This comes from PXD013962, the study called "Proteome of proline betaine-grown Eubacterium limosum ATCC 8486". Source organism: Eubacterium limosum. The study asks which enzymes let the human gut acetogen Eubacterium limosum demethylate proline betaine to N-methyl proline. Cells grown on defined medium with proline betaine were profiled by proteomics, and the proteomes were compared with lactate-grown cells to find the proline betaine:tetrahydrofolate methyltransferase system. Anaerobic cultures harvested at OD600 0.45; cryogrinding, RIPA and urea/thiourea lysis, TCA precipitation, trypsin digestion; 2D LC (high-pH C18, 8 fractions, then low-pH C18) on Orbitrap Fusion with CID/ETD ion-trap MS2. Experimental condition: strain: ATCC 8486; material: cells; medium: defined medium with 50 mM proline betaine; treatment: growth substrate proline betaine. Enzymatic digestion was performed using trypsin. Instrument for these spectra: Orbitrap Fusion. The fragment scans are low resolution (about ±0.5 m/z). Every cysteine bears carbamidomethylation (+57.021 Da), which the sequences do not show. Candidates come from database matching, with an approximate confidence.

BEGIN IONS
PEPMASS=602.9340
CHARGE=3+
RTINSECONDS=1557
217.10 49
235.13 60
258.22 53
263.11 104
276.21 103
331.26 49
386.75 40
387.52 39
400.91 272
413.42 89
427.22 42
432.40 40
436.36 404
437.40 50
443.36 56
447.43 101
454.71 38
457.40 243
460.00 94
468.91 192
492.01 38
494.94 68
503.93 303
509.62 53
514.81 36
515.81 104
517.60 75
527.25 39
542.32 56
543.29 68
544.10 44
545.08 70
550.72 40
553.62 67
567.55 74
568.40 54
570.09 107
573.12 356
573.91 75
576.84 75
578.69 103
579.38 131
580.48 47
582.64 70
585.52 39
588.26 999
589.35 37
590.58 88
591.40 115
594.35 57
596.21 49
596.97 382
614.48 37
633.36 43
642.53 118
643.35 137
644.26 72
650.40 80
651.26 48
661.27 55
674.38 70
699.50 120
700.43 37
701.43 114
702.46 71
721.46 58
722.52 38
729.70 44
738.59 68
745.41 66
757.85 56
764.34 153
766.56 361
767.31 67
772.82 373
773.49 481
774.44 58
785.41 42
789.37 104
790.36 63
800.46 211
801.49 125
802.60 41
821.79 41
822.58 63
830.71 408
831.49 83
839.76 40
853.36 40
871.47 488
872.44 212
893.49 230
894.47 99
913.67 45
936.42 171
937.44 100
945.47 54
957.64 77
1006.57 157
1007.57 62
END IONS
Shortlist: {"FDFNHFQPMTHEEK": 0.99}
Modifications: none; Molecular formula: C82H111N21O24S; Error: -1.6 ppm; Intensity explained: 33%; Bond coverage: 8 of 13; Precursor neutral mass: 1805.780 Da; Residues whose order the peaks leave open: F1-D2, F6-Q7, P8-M9, H11-E12, E13-K14
What each peak is:
871.47,y7
830.71,y13++ or b13++
436.36,y7++
596.97,parent-H2O+++
772.82,y12++
766.56,b12++
872.44,y7 iso1
468.91,b7++
936.42,b7
643.35,y5
699.50,y11++
642.53,y10++
263.11,b2
515.81,y12+++
276.21,y2
937.44,b7 iso1
235.13,a2
542.32,y4
661.27,b5